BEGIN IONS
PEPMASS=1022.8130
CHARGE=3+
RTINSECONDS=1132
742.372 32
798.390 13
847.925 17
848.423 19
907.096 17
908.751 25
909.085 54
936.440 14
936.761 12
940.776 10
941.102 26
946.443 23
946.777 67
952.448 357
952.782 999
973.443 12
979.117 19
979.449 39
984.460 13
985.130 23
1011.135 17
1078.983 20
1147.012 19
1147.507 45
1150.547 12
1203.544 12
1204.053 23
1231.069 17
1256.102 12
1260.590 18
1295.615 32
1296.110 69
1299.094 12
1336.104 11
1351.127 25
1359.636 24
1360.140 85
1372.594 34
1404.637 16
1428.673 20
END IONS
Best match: NPHQALLHTANRPEDEC[Carbamidomethyl]VGEGLAC[Carbamidomethyl]HQL, probability 90%
Precursor mass error: -0.8 ppm; Intensity explained: 73%; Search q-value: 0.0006; Organism: Homo sapiens; Measured neutral mass: 3065.417 Da; Cleavage: one end was not made by the enzyme; Residues the ladder does not order: N1-P2, A5-L6, H8-D15, E16-V18, G19-E20, G21-L27
What each peak is:
mz,ion
952.78,y25^3 iso1
952.45,y25^3
1296.11,y23^2 iso1
1147.51,y20^2 iso1
1372.59,y12
1295.62,y23^2
1351.13,y24-17^2
1359.64,y24^2
1204.05,y21^2 iso1
848.42,b15^2 iso1
1147.01,y20^2
847.93,b15^2
984.46,y9
798.39,y7
1203.54,y21^2

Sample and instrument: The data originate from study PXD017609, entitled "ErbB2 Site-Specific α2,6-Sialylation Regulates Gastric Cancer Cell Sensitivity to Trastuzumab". Sample species: Homo sapiens. The proteins had been digested by trypsin. MS2 spectra: CID, acquired on Orbitrap Fusion.